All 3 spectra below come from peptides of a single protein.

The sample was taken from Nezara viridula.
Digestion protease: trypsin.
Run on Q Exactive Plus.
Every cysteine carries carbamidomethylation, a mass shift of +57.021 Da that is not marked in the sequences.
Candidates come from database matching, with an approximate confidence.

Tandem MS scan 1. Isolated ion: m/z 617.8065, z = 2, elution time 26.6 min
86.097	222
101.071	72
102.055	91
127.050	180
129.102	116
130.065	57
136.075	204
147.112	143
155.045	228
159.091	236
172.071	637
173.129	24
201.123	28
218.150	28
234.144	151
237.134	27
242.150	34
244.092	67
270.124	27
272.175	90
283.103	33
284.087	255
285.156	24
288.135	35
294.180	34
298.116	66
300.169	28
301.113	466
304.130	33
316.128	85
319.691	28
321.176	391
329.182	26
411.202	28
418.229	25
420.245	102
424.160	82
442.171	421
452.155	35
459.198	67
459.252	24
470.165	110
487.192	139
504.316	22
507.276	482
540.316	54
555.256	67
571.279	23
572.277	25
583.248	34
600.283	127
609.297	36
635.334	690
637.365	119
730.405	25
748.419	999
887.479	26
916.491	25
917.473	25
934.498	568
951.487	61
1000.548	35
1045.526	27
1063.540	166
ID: GNEWIQSVSSK
Match probability: 0.99
Peak annotations:
m/z 748.419: y7
m/z 635.334: y6
m/z 172.071: b2
m/z 934.498: y8
m/z 507.276: y5
m/z 301.113: b3
m/z 321.176: y3
m/z 284.087: b3-NH3
m/z 159.091: imm. W
m/z 155.045: b2-NH3
m/z 86.097: imm. L/I
m/z 1063.540: y9
m/z 234.144: y2
m/z 147.112: y1
m/z 487.192: b4
m/z 129.102: y1-H2O
m/z 470.165: b4-NH3
m/z 420.245: y4
m/z 102.055: imm. E
m/z 272.175: int WI-CO
m/z 316.128: int EW
m/z 101.071: imm. Q
m/z 244.092: int NE
m/z 459.198: a4
m/z 298.116: int EW-H2O
m/z 609.297: parent-NH3++
m/z 288.135: int EW-CO
m/z 242.150: int IQ
m/z 583.248: b5-NH3
m/z 283.103: b3-H2O
m/z 300.169: int WI
m/z 1045.526: y9-H2O
m/z 329.182: int IQS
m/z 916.491: y8-H2O
m/z 917.473: y8-NH3
m/z 730.405: y7-H2O

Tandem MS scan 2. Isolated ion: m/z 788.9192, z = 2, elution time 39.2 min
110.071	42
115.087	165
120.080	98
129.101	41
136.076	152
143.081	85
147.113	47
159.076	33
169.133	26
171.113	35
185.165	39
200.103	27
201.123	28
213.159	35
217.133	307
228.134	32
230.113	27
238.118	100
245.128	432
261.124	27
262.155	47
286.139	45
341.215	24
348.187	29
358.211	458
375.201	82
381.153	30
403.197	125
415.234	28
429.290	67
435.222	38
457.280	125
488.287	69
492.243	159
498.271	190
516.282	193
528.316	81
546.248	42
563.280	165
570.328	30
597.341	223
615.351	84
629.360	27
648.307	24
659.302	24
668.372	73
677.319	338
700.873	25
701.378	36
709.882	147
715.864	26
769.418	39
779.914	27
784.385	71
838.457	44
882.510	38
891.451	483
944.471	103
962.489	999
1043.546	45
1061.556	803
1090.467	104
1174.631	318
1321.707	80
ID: GTPFLVATLNAGSNSK
Match probability: 0.99
Peak annotations:
m/z 962.489: y10
m/z 1061.556: y11
m/z 891.451: y9
m/z 358.211: int PFL
m/z 245.128: int PF
m/z 677.319: y7
m/z 1174.631: y12
m/z 217.133: int PF-CO
m/z 597.341: b6-H2O
m/z 516.282: b5
m/z 498.271: b5-H2O
m/z 563.280: y6
m/z 492.243: y5
m/z 709.882: y14++
m/z 403.197: b4
m/z 457.280: int PFLV
m/z 944.471: y10-H2O
m/z 238.118: b3-H2O
m/z 120.080: imm. F
m/z 615.351: b6
m/z 375.201: a4
m/z 528.316: int PFLVA
m/z 1321.707: y13
m/z 668.372: b7-H2O
m/z 488.287: a5
m/z 147.113: y1
m/z 1043.546: y11-H2O
m/z 546.248: y6-NH3
m/z 129.101: y1-H2O
m/z 185.165: int LV-CO
m/z 769.418: b8-H2O
m/z 435.222: y4
m/z 882.510: b9-H2O
m/z 701.378: y14-NH3++
m/z 171.113: int VA
m/z 213.159: int LV
m/z 159.076: b2
m/z 228.134: a3
m/z 348.187: y3
m/z 629.360: int PFLVAT
m/z 779.914: parent-H2O++
m/z 700.873: y14-H2O++
m/z 659.302: y7-H2O

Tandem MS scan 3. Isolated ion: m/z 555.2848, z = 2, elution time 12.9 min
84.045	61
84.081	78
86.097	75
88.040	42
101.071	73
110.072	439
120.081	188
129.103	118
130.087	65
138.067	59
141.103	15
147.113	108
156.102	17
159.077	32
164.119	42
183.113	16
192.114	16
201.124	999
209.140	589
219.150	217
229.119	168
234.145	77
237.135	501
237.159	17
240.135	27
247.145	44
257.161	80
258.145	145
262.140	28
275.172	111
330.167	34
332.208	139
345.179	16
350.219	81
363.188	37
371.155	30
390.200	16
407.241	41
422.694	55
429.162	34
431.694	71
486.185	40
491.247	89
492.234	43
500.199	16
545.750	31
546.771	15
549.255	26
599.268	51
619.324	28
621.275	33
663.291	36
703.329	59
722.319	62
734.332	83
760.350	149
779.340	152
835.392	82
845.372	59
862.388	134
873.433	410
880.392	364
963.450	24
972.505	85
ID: HVLGPDTDQK
Match probability: 0.99
Peak annotations:
m/z 209.140: a2
m/z 237.135: b2
m/z 110.072: imm. H
m/z 873.433: y8
m/z 760.350: y7
m/z 258.145: y2-NH3
m/z 332.208: b3-H2O
m/z 129.103: y1-H2O
m/z 275.172: y2
m/z 147.113: y1
m/z 491.247: y4
m/z 972.505: y9
m/z 835.392: b8
m/z 350.219: b3
m/z 257.161: y2-H2O
m/z 84.081: imm. K-NH3
m/z 86.097: imm. L/I
m/z 101.071: imm. Q
m/z 130.087: y1-NH3
m/z 84.045: imm. Q-NH3
m/z 703.329: y6
m/z 88.040: imm. D
m/z 407.241: b4
m/z 429.162: int PDTD
m/z 371.155: int GPDT
m/z 619.324: b6
m/z 963.450: b9
m/z 390.200: y3
m/z 546.771: parent-NH3++
Likely interfering peptide: DITGTEEESK/2 at m/z 554.75, with b2 229.119, y2 234.145, b3 330.167, y3 363.188, y4 492.234, y5 621.275, y6 722.319, y7 779.340, y8 880.392

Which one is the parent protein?
Alanine--tRNA ligase (NEZAVI_LOCUS494, A0A9P0DY89).

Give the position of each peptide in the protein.
HVLGPDTDQK (616-625), GTPFLVATLNAGSNSK (854-869), GNEWIQSVSSK (916-926).

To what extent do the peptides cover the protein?
That is 37 of 1141 residues, so 3%.